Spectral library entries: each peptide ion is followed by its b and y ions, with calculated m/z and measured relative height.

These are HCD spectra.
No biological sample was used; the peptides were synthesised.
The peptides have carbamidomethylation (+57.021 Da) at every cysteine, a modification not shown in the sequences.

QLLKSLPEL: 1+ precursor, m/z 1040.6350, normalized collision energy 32
242.150	74	b2
355.234	89	b3
358.197	54	y3
471.281	13	y4
483.329	24	b4
570.361	62	b5
683.445	100	b6
686.408	29	y6
799.492	13	y7
909.540	11	b8

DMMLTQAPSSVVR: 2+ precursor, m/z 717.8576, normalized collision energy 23
175.119	11	y1
247.075	23	b2
274.187	7	y2
373.256	3	y3
378.115	42	b3
460.288	3	y4
472.762	4	y9²⁺
491.199	21	b4
529.304	6	y10²⁺
592.247	15	b5
594.824	17	y11²⁺
644.373	100	y6
715.410	65	y7
720.305	7	b6
791.343	37	b7
843.468	39	y8
944.516	62	y9
1057.600	20	y10
1188.641	3	y11
1260.596	3	b12

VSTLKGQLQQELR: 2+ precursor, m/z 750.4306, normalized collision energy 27
175.119	14	y1
288.155	9	b3
288.203	9	y2
401.239	12	b4
417.246	3	y3
529.334	4	b5
545.304	6	y4
550.315	20	y9²⁺
586.356	3	b6
606.857	16	y10²⁺
657.380	21	y11²⁺
673.363	15	y5
700.896	25	y12²⁺
714.414	3	b7
786.447	17	y6
827.499	3	b8
914.505	13	y7
971.527	100	y8
1099.622	30	y9
1212.658	9	b11

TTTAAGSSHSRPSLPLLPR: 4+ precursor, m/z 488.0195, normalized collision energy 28
203.103	33	b2
272.172	7	y2
298.200	31	y5²⁺
385.256	11	y3
424.923	5	y11³⁺
453.933	3	y12³⁺
482.944	4	y13³⁺
498.340	10	y4
501.951	20	y14³⁺
524.835	1	y9²⁺
525.630	66	y15³⁺
549.309	57	y16³⁺
568.351	16	y10²⁺
582.992	80	y17³⁺
590.278	4	b7
595.393	24	y5
616.674	7	y18³⁺
636.880	17	y11²⁺
677.839	1	b14²⁺
680.396	12	y12²⁺
723.912	15	y13²⁺
752.423	60	y14²⁺
787.942	100	y15²⁺
823.460	25	y16²⁺
892.561	5	y8

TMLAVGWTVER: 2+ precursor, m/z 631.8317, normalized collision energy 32
175.119	11	y1
233.095	59	b2
304.162	2	y2
345.682	1	y5²⁺
346.180	31	b3
403.230	3	y3
417.217	16	b4
504.278	12	y4
516.285	2	b5
690.357	17	y5
747.378	100	y6
846.447	59	y7
917.484	65	y8
1030.568	53	y9

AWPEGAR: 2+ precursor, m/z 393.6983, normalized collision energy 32
175.119	16	y1
258.124	13	b2
265.140	28	y5²⁺
303.178	32	y3
432.220	28	y4
529.273	100	y5

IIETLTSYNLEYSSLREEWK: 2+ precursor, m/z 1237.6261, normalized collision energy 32
147.113	5	y1
227.175	100	b2
333.192	60	y2
356.218	44	b3
457.266	88	b4
462.235	4	y3
570.350	21	b5
591.277	13	y4
671.397	18	b6
747.378	23	y5
860.462	12	y6
947.495	29	y7
952.955	27	y15²⁺
1009.497	7	y16²⁺
1034.526	51	y8
1035.536	36	b9
1060.021	31	y17²⁺
1124.542	31	y18²⁺
1148.620	6	b10
1181.084	7	y19²⁺
1197.590	64	y9
1326.632	44	y10
1439.717	28	y11
1440.726	25	b12
1553.759	28	y12
1716.823	6	y13
1803.855	15	y14
1904.902	7	y15

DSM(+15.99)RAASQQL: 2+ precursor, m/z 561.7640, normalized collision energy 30
132.102	13	y1
260.160	32	y2
324.642	15	b6²⁺
368.158	12	b7²⁺
432.187	35	b8²⁺
496.217	31	b9²⁺
577.240	19	b5
648.277	95	b6
735.309	54	b7
863.368	100	b8
991.426	23	b9

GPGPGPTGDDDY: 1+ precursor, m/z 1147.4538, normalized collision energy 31
155.081	11	b2
212.103	13	b3
297.108	2	y2
309.156	17	b4
366.177	18	b5
463.230	4	b6
564.278	14	b7
584.183	4	y5
621.299	6	b8
685.231	4	y6
736.326	18	b9
782.284	67	y7
839.305	21	y8
851.353	12	b10
936.358	100	y9
966.380	18	b11
993.380	52	y10
1090.432	23	y11

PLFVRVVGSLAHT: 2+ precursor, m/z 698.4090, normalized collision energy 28
120.066	5	y1
211.144	7	b2
257.124	62	y2
328.162	16	y3
358.213	3	b3
441.246	5	y4
457.281	2	b4
478.290	5	b9²⁺
528.278	4	y5
534.832	7	b10²⁺
570.350	11	b11²⁺
585.299	11	y6
593.341	4	y11²⁺
613.382	4	b5
638.880	84	b12²⁺
649.883	2	y12²⁺
712.450	3	b6
811.519	10	b7
868.540	3	b8
939.537	2	y9
955.572	8	b9
1038.605	3	y10
1068.656	20	b10
1139.693	100	b11
1185.674	4	y11

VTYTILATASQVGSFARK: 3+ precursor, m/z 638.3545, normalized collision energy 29
147.113	10	y1
201.123	46	b2
261.163	15	y4²⁺
303.214	3	y2
374.251	3	y3
382.724	3	y7²⁺
465.234	12	b4
490.270	9	y9²⁺
521.319	3	y4
525.788	9	y10²⁺
576.312	27	y11²⁺
578.318	3	b5
608.352	9	y5
611.831	61	y12²⁺
665.373	38	y6
668.373	98	y13²⁺
724.915	53	y14²⁺
764.441	18	y7
775.438	60	y15²⁺
856.970	100	y16²⁺
892.500	12	y8
907.494	29	y17²⁺
979.532	23	y9
1050.569	14	y10
1151.617	19	y11
1222.654	15	y12
1335.738	9	y13

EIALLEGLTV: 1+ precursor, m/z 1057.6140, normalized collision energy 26
243.134	9	b2
314.171	23	b3
427.255	45	b4
518.282	9	y5
540.339	37	b5
631.366	14	y6
669.382	27	b6
726.403	100	b7
839.487	42	b8
940.535	28	b9

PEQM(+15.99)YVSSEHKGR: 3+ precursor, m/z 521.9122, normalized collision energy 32
175.119	8	y1
227.103	60	b2
232.140	28	y2
249.151	45	y4²⁺
313.672	2	y5²⁺
355.161	32	b3
357.188	16	y6²⁺
360.235	39	y3
400.704	43	y7²⁺
450.238	18	y8²⁺
497.294	51	y4
502.197	32	b4
531.770	32	y9²⁺
602.751	2	b10²⁺
605.288	28	y10²⁺
626.337	16	y5
665.260	31	b5
666.798	2	b11²⁺
669.317	44	y11²⁺
713.369	32	y6
733.838	36	y12²⁺
764.328	8	b6
800.401	100	y7
899.469	25	y8
1062.533	21	y9
1067.435	2	b9